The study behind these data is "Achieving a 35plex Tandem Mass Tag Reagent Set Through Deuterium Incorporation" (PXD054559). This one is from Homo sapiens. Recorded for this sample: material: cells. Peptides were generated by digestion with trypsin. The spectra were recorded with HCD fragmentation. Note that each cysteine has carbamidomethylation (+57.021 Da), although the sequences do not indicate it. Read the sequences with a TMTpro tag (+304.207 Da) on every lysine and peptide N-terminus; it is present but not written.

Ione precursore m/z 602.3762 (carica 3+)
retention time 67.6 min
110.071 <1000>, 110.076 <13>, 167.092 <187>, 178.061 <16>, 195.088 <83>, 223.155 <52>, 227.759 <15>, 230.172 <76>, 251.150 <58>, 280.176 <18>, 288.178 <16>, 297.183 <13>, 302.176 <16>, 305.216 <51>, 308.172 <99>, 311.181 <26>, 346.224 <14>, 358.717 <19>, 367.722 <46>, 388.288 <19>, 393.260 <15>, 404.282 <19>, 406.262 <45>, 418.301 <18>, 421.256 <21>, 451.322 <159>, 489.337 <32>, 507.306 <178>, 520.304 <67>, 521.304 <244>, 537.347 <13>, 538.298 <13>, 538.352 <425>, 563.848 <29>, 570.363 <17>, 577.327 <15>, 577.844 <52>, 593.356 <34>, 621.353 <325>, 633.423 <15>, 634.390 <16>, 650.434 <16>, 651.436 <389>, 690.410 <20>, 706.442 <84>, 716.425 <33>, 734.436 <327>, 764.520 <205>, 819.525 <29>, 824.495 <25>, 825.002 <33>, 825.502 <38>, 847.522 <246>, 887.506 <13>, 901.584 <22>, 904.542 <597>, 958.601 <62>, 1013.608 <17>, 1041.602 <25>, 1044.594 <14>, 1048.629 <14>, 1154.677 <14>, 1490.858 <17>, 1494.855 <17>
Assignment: TNTLLGHLISK (0.99)
Mods: only the fixed ones
Elemental formula: C69[13C]14H143N17[15N]4O22
Calculated monoisotopic mass: 1804.1068 Da
Cleavages seen: 10 of 10
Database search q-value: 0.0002
Protein: Laminin subunit alpha-3 (LAMA3, Q16787)
Protein positions: 265-275
Organism: Homo sapiens
Order not fixed by the main ion series: none
Ions assigned: 110.071 -> imm(H) | 167.092 -> internal GH-CO | 195.088 -> internal GH | 223.155 -> internal HL-CO | 251.150 -> internal HL | 305.216 -> intact tag | 308.172 -> internal LGH | 406.262 -> b1 | 421.256 -> internal LLGH | 451.322 -> y1 | 520.304 -> b2 | 521.304 -> b7²⁺ | 538.352 -> y2 | 577.844 -> b8²⁺ | 593.356 -> a3 | 621.353 -> b3 | 633.423 -> y3-H2O | 634.390 -> b9²⁺ | 651.436 -> y3 | 706.442 -> a4 | 716.425 -> b4-H2O | 734.436 -> b4 | 764.520 -> y4 | 819.525 -> a5 | 847.522 -> b5 | 901.584 -> y5 | 904.542 -> b6 | 958.601 -> y6 | 1013.608 -> a7 | 1041.602 -> b7 | 1154.677 -> b8